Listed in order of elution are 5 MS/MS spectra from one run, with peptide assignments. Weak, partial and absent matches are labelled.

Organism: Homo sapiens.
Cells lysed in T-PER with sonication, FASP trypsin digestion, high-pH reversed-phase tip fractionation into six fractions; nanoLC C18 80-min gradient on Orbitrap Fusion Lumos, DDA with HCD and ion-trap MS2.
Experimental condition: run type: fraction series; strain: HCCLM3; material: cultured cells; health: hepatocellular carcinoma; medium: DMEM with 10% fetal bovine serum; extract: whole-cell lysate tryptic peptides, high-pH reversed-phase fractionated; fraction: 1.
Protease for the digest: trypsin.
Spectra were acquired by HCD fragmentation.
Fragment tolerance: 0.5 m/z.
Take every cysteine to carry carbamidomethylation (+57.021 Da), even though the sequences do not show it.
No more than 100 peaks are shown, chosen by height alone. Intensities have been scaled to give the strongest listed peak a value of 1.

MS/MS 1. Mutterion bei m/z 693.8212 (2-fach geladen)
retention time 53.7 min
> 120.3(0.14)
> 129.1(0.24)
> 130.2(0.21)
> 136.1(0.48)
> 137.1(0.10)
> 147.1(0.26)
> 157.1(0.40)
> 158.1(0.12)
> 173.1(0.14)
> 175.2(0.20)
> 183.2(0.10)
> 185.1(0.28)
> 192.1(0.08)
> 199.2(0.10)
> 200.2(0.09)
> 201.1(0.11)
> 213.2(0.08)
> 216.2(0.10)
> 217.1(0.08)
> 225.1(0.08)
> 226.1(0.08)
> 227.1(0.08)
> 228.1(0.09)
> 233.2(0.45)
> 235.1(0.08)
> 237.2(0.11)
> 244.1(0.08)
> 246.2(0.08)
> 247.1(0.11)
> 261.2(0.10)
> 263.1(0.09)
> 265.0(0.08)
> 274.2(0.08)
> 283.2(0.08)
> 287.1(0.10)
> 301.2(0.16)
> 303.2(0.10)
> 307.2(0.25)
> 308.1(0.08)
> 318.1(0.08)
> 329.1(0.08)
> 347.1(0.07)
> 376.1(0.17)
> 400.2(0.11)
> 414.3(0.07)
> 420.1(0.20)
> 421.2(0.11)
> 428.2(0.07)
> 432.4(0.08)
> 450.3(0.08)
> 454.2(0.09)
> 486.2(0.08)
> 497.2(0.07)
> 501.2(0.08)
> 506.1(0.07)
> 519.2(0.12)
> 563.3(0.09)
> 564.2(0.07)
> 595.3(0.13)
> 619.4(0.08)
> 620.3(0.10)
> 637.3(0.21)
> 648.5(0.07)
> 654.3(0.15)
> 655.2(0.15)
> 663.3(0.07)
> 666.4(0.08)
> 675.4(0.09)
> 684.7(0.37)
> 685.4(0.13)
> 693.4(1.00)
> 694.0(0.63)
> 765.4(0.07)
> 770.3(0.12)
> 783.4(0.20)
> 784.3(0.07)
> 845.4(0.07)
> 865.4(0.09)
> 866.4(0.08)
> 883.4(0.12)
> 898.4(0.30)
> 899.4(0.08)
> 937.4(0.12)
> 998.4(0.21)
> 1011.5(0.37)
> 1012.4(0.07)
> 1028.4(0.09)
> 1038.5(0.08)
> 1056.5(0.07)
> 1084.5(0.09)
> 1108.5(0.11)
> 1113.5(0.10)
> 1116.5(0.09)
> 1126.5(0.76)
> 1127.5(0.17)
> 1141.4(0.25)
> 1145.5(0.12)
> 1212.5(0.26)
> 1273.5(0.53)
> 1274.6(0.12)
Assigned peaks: y1-H2O (129.1), y1 (147.1), y2-H2O (228.1), a2 (233.2), y2 (246.2), b2 (261.2), y3 (303.2), b3 (376.1), y4 (432.4), y11²⁺ or y6-NH3 (637.3), y6 (654.3), precursor-H2O²⁺ (684.7), y7 (783.4), y7 13C (784.3), y8 (898.4), y8 13C (899.4), b8-H2O (937.4), y9 (1011.5), y9 13C (1012.4), b9 (1084.5), y10-H2O (1108.5), y10 (1126.5), y10 13C (1127.5), b10 (1141.4), y11 (1273.5), y11 13C (1274.6)
Shortlist: {"IFDIDEAEEGVK and a sodium ion in place of a proton (+21.982 Da), position not fixed by the fragments": "fairly high, 90%"}

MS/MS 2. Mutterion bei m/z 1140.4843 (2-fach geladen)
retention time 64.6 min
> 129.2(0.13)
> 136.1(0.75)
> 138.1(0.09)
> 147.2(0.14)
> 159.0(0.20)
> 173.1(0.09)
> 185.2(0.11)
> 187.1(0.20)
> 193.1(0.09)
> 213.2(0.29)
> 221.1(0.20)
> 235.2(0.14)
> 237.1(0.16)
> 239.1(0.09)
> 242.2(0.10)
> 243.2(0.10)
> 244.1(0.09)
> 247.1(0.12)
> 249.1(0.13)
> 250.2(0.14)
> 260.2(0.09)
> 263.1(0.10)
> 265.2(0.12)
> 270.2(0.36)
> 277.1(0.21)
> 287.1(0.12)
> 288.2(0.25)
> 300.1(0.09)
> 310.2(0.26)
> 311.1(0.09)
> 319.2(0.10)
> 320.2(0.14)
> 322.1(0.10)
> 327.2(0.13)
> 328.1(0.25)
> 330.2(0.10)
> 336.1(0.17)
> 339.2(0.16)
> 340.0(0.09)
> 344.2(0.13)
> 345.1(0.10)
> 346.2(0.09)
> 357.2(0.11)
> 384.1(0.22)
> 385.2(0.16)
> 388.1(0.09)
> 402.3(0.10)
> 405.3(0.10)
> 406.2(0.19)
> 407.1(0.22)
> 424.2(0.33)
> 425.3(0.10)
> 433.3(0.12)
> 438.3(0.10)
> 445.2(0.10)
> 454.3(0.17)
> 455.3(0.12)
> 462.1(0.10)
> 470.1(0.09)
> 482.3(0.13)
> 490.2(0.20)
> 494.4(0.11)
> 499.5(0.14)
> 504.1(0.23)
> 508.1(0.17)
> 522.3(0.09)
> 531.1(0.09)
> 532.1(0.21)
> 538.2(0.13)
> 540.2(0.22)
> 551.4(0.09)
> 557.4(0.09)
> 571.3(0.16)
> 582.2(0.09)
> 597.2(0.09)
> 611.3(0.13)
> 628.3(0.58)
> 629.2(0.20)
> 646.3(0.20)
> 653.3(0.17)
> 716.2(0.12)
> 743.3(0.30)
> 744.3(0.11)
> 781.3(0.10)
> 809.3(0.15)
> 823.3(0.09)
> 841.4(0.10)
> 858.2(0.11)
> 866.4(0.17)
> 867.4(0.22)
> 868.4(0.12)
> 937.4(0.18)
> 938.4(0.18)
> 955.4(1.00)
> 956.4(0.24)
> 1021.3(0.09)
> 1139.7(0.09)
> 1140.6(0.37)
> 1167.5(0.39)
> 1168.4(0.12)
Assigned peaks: Imm-Y (136.1), y1 (147.2), a2 (159.0), b2 (187.1), a3 (260.2), b3-H2O (270.2), b3 (288.2), y2 (310.2), y3-H2O (406.2), y3 (424.2), y3 13C (425.3), b4-H2O (433.3), b5-H2O (490.2), b5 (508.1), y4 (571.3), y5-NH3 (611.3), y5 (628.3), y5 13C (629.2), b6-H2O (653.3), y6 (743.3), y6 13C (744.3), y7-NH3 (841.4), y7 (858.2), b8-NH3 (866.4), y8-H2O (937.4), y8-NH3 (938.4), y8 (955.4), y8 13C (956.4), y10 (1167.5), y10 13C (1168.4)
Shortlist: {"N(deam)ATYGYVLDDPDPDDGFNYK": "fairly high, 90%"}

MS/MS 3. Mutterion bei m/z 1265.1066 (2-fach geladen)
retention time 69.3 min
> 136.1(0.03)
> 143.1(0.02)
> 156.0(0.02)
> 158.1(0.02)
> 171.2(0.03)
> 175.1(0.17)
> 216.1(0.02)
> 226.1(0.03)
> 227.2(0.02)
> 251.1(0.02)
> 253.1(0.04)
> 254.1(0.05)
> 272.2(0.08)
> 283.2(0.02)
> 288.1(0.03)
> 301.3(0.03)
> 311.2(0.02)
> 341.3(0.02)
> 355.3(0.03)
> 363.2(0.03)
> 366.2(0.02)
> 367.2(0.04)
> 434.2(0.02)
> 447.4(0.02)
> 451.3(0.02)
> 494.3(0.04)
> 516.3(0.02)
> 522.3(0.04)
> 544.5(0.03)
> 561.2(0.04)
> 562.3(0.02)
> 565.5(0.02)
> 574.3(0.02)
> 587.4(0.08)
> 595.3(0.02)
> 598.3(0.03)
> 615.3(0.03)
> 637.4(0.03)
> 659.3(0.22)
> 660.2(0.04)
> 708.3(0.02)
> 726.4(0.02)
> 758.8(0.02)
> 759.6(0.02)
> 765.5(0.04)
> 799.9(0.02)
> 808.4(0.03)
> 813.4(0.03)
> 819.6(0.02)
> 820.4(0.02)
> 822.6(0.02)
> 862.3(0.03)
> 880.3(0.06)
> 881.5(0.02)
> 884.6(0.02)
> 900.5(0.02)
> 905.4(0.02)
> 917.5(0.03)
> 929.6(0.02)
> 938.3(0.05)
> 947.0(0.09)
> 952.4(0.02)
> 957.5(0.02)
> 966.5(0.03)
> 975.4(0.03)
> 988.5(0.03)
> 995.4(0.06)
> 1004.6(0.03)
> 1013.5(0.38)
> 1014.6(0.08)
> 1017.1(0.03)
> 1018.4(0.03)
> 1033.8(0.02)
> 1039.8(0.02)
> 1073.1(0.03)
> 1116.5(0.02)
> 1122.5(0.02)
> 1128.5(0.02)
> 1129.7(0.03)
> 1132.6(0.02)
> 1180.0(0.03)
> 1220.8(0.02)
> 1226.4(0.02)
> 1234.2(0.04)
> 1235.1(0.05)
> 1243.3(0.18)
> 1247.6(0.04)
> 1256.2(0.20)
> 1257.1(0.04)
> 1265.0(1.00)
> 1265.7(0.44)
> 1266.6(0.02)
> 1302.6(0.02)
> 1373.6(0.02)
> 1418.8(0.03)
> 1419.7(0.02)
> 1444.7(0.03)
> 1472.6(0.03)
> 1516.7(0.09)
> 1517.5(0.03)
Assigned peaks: -
Shortlist: not identified

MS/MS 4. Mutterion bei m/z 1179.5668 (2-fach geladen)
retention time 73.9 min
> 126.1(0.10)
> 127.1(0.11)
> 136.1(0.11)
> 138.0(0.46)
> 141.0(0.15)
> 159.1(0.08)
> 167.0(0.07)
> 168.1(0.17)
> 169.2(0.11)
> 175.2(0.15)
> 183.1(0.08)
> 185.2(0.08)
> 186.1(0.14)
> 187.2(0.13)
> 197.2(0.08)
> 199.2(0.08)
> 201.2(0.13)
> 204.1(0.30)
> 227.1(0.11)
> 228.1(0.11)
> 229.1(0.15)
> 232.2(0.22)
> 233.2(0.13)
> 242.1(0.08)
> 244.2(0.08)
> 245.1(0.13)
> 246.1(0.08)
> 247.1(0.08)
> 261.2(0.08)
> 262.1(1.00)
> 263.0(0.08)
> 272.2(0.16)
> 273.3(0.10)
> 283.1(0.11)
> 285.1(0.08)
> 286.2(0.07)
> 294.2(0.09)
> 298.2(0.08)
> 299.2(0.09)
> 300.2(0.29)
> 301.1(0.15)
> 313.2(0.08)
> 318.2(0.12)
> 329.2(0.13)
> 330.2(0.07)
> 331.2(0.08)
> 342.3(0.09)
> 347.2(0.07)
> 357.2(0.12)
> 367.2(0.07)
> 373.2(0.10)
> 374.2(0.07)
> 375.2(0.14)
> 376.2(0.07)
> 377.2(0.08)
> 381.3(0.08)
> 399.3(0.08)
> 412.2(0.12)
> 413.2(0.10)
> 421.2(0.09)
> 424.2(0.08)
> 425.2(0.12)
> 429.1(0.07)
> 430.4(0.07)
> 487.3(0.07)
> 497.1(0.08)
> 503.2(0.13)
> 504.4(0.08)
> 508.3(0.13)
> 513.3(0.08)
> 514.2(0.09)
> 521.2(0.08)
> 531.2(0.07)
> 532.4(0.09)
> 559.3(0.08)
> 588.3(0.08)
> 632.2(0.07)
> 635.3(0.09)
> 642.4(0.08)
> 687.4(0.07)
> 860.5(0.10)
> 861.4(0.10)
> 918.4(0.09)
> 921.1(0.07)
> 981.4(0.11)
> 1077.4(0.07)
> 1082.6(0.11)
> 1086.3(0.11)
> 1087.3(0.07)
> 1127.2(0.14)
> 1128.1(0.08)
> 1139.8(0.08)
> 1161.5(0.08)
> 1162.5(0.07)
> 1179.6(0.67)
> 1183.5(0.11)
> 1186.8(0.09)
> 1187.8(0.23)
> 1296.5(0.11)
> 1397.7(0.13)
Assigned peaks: y1 (175.2), y2-H2O (244.2), y2-NH3 (245.1), y2 (262.1), b3-H2O (300.2), b3 (318.2), y3 (377.2), a4 (421.2), y5-H2O or b5-NH3 (503.2), y5 (521.2), b6-H2O (559.3), y6 (635.3), y10 (1082.6), y11 (1183.5), y12 (1296.5), y13 (1397.7)
Shortlist: {"YGPMAGGTLLTLTGNYLNSGN(deam)SR": "fairly high, 90%"}

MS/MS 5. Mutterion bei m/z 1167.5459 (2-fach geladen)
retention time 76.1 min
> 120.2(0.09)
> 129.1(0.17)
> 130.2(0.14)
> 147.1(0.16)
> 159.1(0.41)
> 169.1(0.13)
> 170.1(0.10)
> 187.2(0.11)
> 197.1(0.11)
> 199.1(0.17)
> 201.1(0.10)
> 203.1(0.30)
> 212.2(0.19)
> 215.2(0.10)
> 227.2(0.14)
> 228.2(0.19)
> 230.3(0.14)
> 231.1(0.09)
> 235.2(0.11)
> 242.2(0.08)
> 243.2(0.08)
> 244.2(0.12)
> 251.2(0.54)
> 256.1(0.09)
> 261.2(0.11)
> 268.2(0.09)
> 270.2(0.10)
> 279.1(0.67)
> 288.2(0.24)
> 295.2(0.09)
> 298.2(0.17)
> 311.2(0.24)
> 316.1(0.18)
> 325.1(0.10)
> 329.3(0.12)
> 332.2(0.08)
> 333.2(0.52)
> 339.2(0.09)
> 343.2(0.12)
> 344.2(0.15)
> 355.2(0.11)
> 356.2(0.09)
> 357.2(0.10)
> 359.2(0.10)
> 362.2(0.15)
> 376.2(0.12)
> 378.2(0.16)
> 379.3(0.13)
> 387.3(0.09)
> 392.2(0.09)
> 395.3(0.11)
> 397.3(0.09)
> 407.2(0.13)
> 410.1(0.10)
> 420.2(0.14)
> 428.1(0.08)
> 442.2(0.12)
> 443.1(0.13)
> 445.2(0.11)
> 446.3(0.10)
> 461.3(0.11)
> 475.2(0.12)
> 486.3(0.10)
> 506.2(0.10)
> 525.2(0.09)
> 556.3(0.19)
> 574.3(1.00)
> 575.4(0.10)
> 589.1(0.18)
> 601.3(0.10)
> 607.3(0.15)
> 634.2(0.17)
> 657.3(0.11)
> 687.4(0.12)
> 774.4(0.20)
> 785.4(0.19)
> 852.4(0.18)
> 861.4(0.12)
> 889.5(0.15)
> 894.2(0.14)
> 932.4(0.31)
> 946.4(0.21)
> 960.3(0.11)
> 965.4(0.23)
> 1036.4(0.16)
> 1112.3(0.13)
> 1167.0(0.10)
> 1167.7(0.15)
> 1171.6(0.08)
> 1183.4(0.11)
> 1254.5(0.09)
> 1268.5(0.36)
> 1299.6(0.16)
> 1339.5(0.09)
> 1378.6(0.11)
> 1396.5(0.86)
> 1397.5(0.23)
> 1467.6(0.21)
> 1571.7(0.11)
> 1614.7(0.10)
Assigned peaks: -
Shortlist: no peptide assigned